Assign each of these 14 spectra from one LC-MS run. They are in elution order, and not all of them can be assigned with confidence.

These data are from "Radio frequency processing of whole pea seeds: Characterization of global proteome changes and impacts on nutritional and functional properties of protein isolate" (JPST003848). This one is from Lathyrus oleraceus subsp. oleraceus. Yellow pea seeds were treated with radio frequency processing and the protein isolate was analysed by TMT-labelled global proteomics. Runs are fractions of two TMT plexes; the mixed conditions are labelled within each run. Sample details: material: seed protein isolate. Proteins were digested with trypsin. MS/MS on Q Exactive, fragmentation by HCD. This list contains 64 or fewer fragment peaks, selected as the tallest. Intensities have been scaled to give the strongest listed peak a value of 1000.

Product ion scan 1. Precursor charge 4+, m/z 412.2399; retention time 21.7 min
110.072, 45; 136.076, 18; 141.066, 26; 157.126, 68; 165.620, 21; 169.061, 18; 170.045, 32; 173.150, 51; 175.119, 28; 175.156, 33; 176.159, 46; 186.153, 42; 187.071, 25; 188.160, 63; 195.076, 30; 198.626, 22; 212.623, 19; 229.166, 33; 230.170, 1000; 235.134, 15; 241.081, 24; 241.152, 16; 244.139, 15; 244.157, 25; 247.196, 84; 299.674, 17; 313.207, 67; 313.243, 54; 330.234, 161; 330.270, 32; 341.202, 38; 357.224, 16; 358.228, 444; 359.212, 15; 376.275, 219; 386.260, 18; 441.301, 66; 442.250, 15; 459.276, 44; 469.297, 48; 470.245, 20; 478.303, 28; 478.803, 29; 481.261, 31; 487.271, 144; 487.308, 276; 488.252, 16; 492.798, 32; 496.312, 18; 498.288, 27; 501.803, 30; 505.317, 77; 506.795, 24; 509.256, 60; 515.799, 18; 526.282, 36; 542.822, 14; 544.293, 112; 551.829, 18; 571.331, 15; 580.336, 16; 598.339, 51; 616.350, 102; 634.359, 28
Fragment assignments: -
Likeliest peptide: no reliable match

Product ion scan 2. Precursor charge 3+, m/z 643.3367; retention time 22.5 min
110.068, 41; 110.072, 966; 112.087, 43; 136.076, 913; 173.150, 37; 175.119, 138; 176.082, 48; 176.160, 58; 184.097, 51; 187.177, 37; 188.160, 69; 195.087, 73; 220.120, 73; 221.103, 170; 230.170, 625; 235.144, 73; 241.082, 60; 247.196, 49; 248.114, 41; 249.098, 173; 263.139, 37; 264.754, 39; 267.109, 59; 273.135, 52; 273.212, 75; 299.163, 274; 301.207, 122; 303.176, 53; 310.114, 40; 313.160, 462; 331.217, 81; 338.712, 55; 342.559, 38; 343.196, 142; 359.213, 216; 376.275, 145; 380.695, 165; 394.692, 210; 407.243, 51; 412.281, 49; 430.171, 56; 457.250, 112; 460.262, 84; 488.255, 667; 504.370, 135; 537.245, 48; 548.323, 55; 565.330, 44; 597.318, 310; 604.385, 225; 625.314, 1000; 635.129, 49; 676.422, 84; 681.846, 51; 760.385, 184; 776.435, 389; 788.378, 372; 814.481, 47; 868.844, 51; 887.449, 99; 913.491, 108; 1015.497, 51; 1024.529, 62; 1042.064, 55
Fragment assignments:
376.275: y1
604.385: y2
776.435: y4
913.491: y5
457.250: y5++
359.213: b1
488.255: b2
625.314: b3
313.160: b3++
788.378: b4
394.692: b4++
887.449: b5
1015.497: b6
1024.529: y6-NH3
331.217: a1
460.262: a2
597.318: a3
760.385: a4
195.087: int HG
235.144: int YV-CO
249.098: int EH-H2O
263.139: int YV
267.109: int EH
310.114: int HGD
430.171: int EHY
110.072: imm(H)
136.076: imm(Y)
230.170: cleaved tag
Likeliest peptide: (+229.16)-EEHYVQHGDK(+100.02)K(+229.16)
Assignment confidence: high
Other possibilities: none found
Modified residues: a TMT 6/10/11-plex tag on the N-terminus, succinylation on K10 and a TMT 6/10/11-plex tag on K11
Order not fixed by the main ion series: G8-D9

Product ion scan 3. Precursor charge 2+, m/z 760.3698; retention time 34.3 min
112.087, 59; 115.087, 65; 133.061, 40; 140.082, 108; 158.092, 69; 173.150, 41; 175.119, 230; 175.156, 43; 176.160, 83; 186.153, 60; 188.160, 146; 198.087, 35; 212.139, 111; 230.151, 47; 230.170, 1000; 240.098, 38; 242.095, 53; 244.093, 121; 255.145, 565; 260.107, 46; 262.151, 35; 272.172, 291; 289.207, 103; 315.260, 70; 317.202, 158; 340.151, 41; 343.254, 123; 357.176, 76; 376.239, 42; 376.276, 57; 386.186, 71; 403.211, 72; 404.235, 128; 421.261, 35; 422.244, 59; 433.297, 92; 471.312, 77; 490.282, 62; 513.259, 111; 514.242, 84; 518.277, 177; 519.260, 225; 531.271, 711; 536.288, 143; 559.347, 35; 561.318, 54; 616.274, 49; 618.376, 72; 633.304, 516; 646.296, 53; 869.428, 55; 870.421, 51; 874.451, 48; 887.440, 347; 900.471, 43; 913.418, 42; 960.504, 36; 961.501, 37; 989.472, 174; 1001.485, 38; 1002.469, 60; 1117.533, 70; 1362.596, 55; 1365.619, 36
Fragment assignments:
175.119: y1
272.172: y2
403.211: y3
531.271: y4
646.296: y5
887.440: y7
1002.469: y8
317.202: b1
404.235: b2
518.277: b3
633.304: b4
874.451: b6
989.472: b7
1117.533: b8
158.092: y1-NH3
255.145: y2-NH3
386.186: y3-NH3
513.259: y4-H2O
514.242: y4-NH3
869.428: y7-H2O
870.421: y7-NH3
616.274: b4-NH3
289.207: a1
376.239: a2
490.282: a3
244.093: int N(+0.98)Q
260.107: int QM
357.176: int N(+0.98)QL
112.087: imm(R-NH3)
230.170: cleaved tag
Likeliest peptide: (+229.16)-SSNN(+0.98)QLDQMPR
Assignment confidence: high
Other possibilities: none found
Modified residues: a TMT 6/10/11-plex tag on the N-terminus and deamidation on N4
Order not fixed by the main ion series: Q5-L6

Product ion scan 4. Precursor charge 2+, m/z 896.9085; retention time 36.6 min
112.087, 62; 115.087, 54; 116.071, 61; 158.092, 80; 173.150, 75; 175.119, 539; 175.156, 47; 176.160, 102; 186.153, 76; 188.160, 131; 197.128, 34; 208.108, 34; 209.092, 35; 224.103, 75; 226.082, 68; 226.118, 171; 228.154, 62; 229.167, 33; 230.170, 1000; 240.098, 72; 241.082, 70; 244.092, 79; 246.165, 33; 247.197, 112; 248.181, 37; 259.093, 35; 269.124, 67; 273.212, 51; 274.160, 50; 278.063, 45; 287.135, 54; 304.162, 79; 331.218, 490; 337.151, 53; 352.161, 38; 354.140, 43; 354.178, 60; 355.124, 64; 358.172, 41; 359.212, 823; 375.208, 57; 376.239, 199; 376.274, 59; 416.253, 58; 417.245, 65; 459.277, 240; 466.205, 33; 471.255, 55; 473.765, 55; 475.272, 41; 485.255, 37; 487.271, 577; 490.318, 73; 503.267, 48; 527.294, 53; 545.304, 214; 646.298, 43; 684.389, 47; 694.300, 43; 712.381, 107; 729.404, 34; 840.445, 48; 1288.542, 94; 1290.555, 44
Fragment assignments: -
Likeliest peptide: unknown

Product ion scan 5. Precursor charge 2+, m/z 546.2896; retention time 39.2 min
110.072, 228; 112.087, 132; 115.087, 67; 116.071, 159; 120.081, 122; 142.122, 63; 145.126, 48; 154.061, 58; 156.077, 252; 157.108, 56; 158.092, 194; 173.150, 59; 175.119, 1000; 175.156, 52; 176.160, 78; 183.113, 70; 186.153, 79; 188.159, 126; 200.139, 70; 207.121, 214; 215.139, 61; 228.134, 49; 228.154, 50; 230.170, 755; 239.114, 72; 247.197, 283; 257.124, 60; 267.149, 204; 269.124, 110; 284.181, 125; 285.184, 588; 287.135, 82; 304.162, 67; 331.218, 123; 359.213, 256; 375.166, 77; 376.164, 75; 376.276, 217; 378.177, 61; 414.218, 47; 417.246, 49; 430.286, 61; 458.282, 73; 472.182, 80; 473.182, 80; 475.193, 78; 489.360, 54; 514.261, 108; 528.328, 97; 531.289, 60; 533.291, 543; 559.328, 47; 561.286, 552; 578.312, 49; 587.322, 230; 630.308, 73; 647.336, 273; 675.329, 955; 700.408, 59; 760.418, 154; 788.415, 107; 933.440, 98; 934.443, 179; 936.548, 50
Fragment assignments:
175.119: y1
304.162: y2
417.246: y3
531.289: y4
414.218: b2
561.286: b3
675.329: b4
788.415: b5
157.108: y1-H2O
158.092: y1-NH3
287.135: y2-NH3
514.261: y4-NH3
533.291: a3
647.336: a4
760.418: a5
112.087: imm(R-NH3)
120.081: imm(F)
230.170: cleaved tag
Likeliest peptide: (+229.16)-D(-18.01)SFNLER
Assignment confidence: low
Other possibilities: (+229.16)-DS(-18.01)FNLER (low)
The site of the modification is ambiguous.

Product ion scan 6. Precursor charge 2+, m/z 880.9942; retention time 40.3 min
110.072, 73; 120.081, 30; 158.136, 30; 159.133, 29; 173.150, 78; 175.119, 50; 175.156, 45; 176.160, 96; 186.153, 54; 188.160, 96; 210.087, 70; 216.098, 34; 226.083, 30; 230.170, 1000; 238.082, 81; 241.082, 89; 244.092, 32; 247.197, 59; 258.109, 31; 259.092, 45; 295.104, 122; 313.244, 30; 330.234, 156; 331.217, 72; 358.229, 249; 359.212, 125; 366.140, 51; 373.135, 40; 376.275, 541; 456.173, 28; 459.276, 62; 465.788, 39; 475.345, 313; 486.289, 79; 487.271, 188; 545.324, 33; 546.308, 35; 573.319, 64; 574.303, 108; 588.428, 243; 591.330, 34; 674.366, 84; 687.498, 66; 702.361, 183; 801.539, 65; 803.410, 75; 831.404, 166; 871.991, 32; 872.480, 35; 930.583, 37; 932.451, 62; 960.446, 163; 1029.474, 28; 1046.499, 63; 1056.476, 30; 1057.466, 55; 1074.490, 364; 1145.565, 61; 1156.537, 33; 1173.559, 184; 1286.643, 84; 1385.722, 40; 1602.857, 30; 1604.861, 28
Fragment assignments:
376.275: y1
475.345: y2
588.428: y3
687.498: y4
801.539: y5
930.583: y6
358.229: b1
487.271: b2
574.303: b3
702.361: b4
831.404: b5
960.446: b6
1074.490: b7
1173.559: b8
1286.643: b9
1385.722: b10
1056.476: b7-H2O
1057.466: b7-NH3
1156.537: b8-NH3
330.234: a1
459.276: a2
546.308: a3
674.366: a4
803.410: a5
932.451: a6
1046.499: a7
1145.565: a8
871.991: parent-H2O++
872.480: parent-NH3++
216.098: int SQ
226.083: int EN-H2O
241.082: int EE-H2O
244.092: int EN
258.109: int QE
259.092: int EE
373.135: int EEN
230.170: cleaved tag
Likeliest peptide: (+229.16)-QQ(+0.98)SQEENVIVK(+229.16)
Assignment confidence: low
Other possibilities: (+229.16)-QQSQ(+0.98)EENVIVK(+229.16) (very low); (+229.16)-Q(+0.98)QSQEENVIVK(+229.16) (very low)
The site of the modification is ambiguous.

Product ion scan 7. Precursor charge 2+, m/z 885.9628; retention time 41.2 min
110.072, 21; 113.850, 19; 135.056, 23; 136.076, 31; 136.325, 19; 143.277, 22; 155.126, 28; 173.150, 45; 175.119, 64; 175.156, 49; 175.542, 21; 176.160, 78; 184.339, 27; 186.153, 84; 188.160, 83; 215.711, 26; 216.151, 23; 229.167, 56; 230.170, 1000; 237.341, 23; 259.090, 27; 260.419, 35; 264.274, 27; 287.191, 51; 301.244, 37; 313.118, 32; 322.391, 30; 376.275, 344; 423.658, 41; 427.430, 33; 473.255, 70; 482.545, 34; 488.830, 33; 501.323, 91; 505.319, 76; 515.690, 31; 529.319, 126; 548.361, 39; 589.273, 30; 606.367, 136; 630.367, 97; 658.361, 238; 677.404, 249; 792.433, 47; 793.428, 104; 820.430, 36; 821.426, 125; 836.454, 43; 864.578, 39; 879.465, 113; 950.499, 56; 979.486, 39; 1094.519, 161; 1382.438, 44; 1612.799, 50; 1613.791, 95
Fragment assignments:
376.275: y1
505.319: y2
606.367: y3
677.404: y4
792.433: y5
879.465: y6
950.499: y7
529.319: b2
658.361: b3
821.426: b4
979.486: b6
1094.519: b7
501.323: a2
630.367: a3
793.428: a4
136.076: imm(Y)
230.170: cleaved tag
Likeliest peptide: (+229.16)-AK(+100.02)EYASDATEK(+229.16)
Assignment confidence: high
Other possibilities: none found
Modified residues: a TMT 6/10/11-plex tag on the N-terminus, succinylation on K2 and a TMT 6/10/11-plex tag on K11
Order not fixed by the main ion series: A1-K2

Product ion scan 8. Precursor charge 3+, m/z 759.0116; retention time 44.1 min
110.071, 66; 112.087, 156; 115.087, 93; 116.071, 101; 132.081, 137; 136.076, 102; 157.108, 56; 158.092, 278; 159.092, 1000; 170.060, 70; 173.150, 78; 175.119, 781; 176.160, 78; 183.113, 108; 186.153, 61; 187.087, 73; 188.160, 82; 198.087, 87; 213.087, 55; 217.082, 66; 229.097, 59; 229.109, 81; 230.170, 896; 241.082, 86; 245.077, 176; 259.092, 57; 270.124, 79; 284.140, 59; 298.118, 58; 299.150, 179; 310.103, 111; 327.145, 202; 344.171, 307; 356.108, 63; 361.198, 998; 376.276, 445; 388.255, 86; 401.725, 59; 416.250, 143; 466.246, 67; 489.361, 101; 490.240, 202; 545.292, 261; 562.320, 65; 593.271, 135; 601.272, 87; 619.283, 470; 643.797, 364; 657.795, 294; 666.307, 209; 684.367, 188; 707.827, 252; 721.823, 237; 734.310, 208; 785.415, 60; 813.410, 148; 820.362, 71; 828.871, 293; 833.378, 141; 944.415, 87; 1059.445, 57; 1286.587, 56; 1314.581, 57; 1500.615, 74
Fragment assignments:
175.119: y1
361.198: y2
490.240: y3
619.283: y4
734.310: y5
833.378: y6
416.250: b1
545.292: b2
593.271: b7++
1314.581: b8
657.795: b8++
721.823: b9++
828.871: b11++
157.108: y1-H2O
158.092: y1-NH3
344.171: y2-NH3
601.272: y4-H2O
944.415: y7-NH3
684.367: b3-NH3
813.410: b4-NH3
820.362: b11-NH3++
388.255: a1
1286.587: a8
217.082: int DE-CO
241.082: int EE-H2O
245.077: int DE
259.092: int EE
356.108: int EED(-18.01)
112.087: imm(R-NH3)
159.092: imm(W)
230.170: cleaved tag
Likeliest peptide: (+229.16)-WEREED(-18.01)EEQVDEEWR
Assignment confidence: low
Other possibilities: (+229.16)-WEREE(-18.01)DEEQVDEEWR (very low); (+229.16)-WEREEDE(-18.01)EQVDEEWR (very low)
The site of the modification is ambiguous.

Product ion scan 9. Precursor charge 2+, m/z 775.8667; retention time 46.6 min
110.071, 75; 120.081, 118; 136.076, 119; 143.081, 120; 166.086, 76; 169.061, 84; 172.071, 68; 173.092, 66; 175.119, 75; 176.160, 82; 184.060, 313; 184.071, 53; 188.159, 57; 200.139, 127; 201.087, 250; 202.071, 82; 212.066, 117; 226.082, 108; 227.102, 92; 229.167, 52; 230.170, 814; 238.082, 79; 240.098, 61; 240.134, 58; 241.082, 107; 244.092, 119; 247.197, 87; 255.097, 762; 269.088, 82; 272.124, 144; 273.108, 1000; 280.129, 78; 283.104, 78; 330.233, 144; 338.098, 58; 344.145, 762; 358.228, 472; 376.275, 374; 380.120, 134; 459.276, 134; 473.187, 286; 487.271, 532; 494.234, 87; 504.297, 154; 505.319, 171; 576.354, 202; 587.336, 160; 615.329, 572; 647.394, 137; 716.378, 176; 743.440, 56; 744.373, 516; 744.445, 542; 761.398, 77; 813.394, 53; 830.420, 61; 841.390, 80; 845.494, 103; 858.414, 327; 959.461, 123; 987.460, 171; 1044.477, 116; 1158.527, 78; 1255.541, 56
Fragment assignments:
166.086: y1
358.228: b1
487.271: b2
615.329: b3
744.373: b4
858.414: b5
987.460: b6
1044.477: b7
1158.527: b8
841.390: b5-NH3
1255.541: b9-NH3
330.233: a1
459.276: a2
587.336: a3
716.378: a4
830.420: a5
959.461: a6
120.081: imm(F)
230.170: cleaved tag
Likeliest peptide: (+229.16)-QEQENEGNNIF
Assignment confidence: very high
Other possibilities: none found
Modified residues: a TMT 6/10/11-plex tag on the N-terminus
Order not fixed by the main ion series: N9-I10

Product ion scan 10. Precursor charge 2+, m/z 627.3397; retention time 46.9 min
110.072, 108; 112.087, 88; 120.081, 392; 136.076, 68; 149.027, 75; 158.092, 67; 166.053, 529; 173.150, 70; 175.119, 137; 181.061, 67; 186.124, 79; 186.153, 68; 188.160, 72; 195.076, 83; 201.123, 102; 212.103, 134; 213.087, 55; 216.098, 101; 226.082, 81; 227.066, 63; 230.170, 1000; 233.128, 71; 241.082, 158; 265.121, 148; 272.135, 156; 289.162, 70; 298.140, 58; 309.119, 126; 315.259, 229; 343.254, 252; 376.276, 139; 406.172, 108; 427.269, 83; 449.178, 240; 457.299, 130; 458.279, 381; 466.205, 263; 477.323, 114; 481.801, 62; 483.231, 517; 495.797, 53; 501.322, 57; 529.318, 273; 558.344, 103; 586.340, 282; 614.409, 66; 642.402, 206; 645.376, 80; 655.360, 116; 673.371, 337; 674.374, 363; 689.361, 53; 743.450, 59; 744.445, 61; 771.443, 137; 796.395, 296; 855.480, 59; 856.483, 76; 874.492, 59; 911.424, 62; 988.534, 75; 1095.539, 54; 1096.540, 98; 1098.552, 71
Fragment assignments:
175.119: y1
289.162: y2
483.231: y4
796.395: y7
911.424: y8
343.254: b1
458.279: b2
529.318: b3
642.402: b4
771.443: b5
158.092: y1-NH3
272.135: y2-NH3
466.205: y4-NH3
315.259: a1
501.322: a3
614.409: a4
743.450: a5
309.119: int PD(-18.01)N
112.087: imm(R-NH3)
230.170: cleaved tag
Likeliest peptide: (+229.16)-LDALEPD(-18.01)NR
Assignment confidence: high
Other possibilities: none found
Modified residues: a TMT 6/10/11-plex tag on the N-terminus and dehydration on D7
Order not fixed by the main ion series: P6-D7

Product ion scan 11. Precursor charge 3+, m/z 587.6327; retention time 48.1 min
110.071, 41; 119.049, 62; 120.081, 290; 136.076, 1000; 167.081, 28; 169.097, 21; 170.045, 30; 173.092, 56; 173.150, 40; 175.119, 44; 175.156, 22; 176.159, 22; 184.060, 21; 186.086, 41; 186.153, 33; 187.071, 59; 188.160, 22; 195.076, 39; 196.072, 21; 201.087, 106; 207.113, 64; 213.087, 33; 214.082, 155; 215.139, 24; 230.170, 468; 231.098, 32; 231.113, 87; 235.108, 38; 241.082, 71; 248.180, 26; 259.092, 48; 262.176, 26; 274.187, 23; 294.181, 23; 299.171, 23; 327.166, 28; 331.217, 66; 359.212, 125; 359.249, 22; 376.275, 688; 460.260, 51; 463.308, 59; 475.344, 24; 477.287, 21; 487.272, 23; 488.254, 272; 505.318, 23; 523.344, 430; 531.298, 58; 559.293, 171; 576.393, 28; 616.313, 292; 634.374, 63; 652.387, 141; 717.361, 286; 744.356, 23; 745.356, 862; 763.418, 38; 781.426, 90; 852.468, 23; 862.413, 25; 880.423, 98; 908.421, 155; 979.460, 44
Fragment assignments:
376.275: y1
523.344: y2
262.176: y2++
652.387: y3
781.426: y4
852.468: y5
359.212: b1
488.254: b2
559.293: b3
616.313: b4
745.356: b5
908.421: b6
979.460: b7
359.249: y1-NH3
634.374: y3-H2O
763.418: y4-H2O
331.217: a1
460.260: a2
531.298: a3
717.361: a5
880.423: a6
173.092: int EA-CO
187.071: int GE
201.087: int EA
207.113: int YA-CO
231.098: int EE-CO
235.108: int YA
241.082: int EE-H2O
259.092: int EE
120.081: imm(F)
136.076: imm(Y)
230.170: cleaved tag
Likeliest peptide: (+229.16)-EEAGEYAEEFK(+229.16) picked at isotope +1
Assignment confidence: very high
Other possibilities: none found
Modified residues: a TMT 6/10/11-plex tag on the N-terminus and a TMT 6/10/11-plex tag on K11
Order not fixed by the main ion series: none

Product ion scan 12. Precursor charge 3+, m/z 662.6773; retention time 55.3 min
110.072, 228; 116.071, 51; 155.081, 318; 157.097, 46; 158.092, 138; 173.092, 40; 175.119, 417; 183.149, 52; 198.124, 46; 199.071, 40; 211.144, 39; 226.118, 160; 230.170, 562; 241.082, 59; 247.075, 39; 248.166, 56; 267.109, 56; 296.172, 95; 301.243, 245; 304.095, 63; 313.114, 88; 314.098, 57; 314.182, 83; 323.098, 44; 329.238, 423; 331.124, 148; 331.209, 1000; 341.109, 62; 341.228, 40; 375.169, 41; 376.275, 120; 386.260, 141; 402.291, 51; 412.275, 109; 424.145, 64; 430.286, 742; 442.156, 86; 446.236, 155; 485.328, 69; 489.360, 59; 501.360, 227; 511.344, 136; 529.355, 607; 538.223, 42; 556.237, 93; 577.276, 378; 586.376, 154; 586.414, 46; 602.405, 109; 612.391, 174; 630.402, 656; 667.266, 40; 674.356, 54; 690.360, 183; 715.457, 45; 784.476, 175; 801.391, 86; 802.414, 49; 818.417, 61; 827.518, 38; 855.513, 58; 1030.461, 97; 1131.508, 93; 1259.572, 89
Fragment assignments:
175.119: y1
331.209: y3
446.236: y4
577.276: y5
690.360: y6
818.417: y7
1030.461: y9
1131.508: y10
1259.572: y12
329.238: b1
430.286: b2
529.355: b3
630.402: b4
784.476: b6
855.513: b7
158.092: y1-NH3
314.182: y3-NH3
801.391: y7-NH3
412.275: b2-H2O
511.344: b3-H2O
612.391: b4-H2O
301.243: a1
402.291: a2
501.360: a3
602.405: a4
827.518: a7
155.081: int PG
157.097: int GV
173.092: int AT
199.071: int TD(-18.01)
226.118: int PGA
247.075: int MD
304.095: int MDG
314.098: int TD(-18.01)D
341.109: int D(-18.01)DQ
442.156: int TD(-18.01)DQ
230.170: cleaved tag
Likeliest peptide: (+229.16)-VTVTPGATD(-18.01)DQIMDGVR
Assignment confidence: low
Other possibilities: (+229.16)-VTVTPGATDD(-18.01)QIMDGVR (low); (+229.16)-VTVTPGAT(-18.01)DDQIMDGVR (very low)
The site of the modification is ambiguous.

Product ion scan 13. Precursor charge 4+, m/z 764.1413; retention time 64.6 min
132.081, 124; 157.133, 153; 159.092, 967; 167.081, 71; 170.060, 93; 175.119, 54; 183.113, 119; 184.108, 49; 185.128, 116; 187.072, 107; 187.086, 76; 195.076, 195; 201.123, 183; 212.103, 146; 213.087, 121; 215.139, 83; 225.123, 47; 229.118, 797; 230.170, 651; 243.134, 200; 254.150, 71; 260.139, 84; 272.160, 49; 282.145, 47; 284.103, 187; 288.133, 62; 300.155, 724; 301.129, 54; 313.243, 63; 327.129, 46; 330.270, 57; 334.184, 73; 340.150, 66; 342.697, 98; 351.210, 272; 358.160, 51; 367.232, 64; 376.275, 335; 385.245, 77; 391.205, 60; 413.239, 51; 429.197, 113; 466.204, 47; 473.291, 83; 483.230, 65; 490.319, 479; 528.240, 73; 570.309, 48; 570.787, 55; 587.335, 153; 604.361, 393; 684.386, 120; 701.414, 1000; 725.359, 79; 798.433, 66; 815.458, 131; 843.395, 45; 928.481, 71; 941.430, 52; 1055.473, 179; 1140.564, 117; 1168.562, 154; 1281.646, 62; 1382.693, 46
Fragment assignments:
376.275: y1
490.319: y2
604.361: y3
701.414: y4
351.210: y4++
815.458: y5
229.118: b2
300.155: b3
413.239: b4
473.291: y2-NH3
587.335: y3-NH3
684.386: y4-NH3
342.697: y4-NH3++
798.433: y5-NH3
282.145: b3-H2O
1168.562: b21-NH3++
201.123: a2
272.160: a3
385.245: a4
157.133: int AL-CO
184.108: int NP-CO
185.128: int AL
187.072: int DA
212.103: int NP
213.087: int PD
215.139: int LE-CO
225.123: int LE-H2O
243.134: int LE
260.139: int TW-CO
288.133: int TW
301.129: int WN
327.129: int PDN
429.197: int DALE
483.230: int PDNR
725.359: int PDNRIE
159.092: imm(W)
230.170: cleaved tag
Likeliest peptide: LDALEPDNRIESEGGLIETWNPNNK(+229.16)
Assignment confidence: high
Other possibilities: none found
Modified residues: a TMT 6/10/11-plex tag on K25
Order not fixed by the main ion series: L1-D2, E5-W20

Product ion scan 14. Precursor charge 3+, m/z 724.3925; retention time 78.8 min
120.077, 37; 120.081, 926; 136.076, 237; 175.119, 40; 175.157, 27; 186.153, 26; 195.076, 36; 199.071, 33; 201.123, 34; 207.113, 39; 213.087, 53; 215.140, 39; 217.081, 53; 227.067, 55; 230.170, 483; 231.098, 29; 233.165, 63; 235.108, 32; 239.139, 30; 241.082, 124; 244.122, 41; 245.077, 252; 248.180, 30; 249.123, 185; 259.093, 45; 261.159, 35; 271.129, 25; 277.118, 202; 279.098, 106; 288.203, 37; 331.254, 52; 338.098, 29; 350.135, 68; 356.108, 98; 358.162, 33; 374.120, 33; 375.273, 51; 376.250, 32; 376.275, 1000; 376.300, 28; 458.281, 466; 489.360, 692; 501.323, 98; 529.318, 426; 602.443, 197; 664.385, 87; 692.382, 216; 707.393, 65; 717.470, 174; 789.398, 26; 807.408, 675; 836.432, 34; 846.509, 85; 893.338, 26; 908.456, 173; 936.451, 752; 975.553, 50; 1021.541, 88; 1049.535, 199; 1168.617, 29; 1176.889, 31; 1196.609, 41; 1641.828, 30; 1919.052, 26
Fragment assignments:
376.275: y1
489.360: y2
602.443: y3
717.470: y4
846.509: y5
975.553: y6
458.281: b1
529.318: b2
692.382: b3
807.408: b4
936.451: b5
1049.535: b6
1196.609: b7
789.398: b4-H2O
501.323: a2
664.385: a3
908.456: a5
1021.541: a6
207.113: int AY-CO
217.081: int DE-CO
227.067: int DE-H2O
231.098: int EE-CO
233.165: int LF-CO
235.108: int AY
241.082: int EE-H2O
245.077: int DE
249.123: int FE-CO
259.093: int EE
261.159: int LF
277.118: int FE
279.098: int YD
350.135: int AYD
356.108: int EED-H2O
358.162: int DEL
374.120: int EED
120.081: imm(F)
136.076: imm(Y)
230.170: cleaved tag
Likeliest peptide: (+229.16)-K(+100.02)AYDELFEEDLLK(+229.16)
Assignment confidence: high
Other possibilities: none found
Modified residues: a TMT 6/10/11-plex tag on the N-terminus, succinylation on K1 and a TMT 6/10/11-plex tag on K13
Order not fixed by the main ion series: none